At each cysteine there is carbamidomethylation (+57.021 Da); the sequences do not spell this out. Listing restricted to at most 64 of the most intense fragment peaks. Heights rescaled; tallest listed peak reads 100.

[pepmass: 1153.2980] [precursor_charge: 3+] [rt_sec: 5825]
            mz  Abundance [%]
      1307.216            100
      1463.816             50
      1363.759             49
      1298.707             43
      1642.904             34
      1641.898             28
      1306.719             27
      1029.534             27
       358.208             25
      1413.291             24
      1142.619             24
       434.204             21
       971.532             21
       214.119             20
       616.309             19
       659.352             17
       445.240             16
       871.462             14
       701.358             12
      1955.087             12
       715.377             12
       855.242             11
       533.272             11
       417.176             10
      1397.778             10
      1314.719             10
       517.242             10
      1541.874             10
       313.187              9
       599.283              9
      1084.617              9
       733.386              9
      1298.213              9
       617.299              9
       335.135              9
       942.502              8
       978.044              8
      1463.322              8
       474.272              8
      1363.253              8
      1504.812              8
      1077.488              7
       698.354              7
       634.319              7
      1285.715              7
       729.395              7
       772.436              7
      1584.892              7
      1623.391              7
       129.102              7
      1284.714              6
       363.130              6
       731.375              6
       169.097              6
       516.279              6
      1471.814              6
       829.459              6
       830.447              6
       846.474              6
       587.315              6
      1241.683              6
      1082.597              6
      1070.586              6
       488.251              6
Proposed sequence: VNYGVTVLPTFKGQPSKPFVGVLSAGINAASPNK
Assignment confidence: almost certain
Chemical formula: C159H253N41O45
Theoretical neutral mass: 3456.8769 Da
Precursor error: -1.4 ppm
Intensity explained: 55%
Bond coverage: 20 of 33
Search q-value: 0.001
From protein: Maltose/maltodextrin-binding periplasmic protein (malE, P0AEX9)
Residues: 266-299
Precursor neutral mass: 3456.872 Da
Ions assigned:
m/z 358.208: y3
m/z 445.240: y4
m/z 516.279: y5
m/z 587.315: y6
m/z 701.358: y7
m/z 871.462: y9
m/z 942.502: y10
m/z 1029.534: y11
m/z 1142.619: y12
m/z 1241.683: y13
m/z 1298.707: y14
m/z 1397.778: y15
m/z 1641.898: y17
m/z 1306.719: y26^2+
m/z 1363.253: y27^2+
m/z 1463.322: y29^2+
m/z 214.119: b2
m/z 434.204: b4
m/z 533.272: b5
m/z 634.319: b6
m/z 733.386: b7
m/z 846.474: b8
m/z 1504.812: b14
m/z 1471.814: b29^2+
m/z 129.102: y1-18
m/z 1298.213: y26-17^2+
m/z 417.176: b4-17
m/z 616.309: b6-18
m/z 617.299: b6-17
m/z 715.377: b7-18
m/z 1285.715: b25-17^2+
m/z 313.187: PSK internal
m/z 335.135: NYG internal
m/z 474.272: PTFK internal
m/z 659.352: PTFKGQ internal
m/z 1642.904: y17 iso1

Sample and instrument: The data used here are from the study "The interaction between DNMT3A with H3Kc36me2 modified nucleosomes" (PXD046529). Derived from Homo sapiens. Conditions of this sample: material: recombinant DNMT3A1 (1-427) in complex with H3Kc36me2 nucleosomes; treatment: EDC/sulfo-NHS cross-linking; extract: gel bands above DNMT3A1 1-427, tryptic digest. Digested with trypsin. Instrument | Orbitrap Fusion Lumos.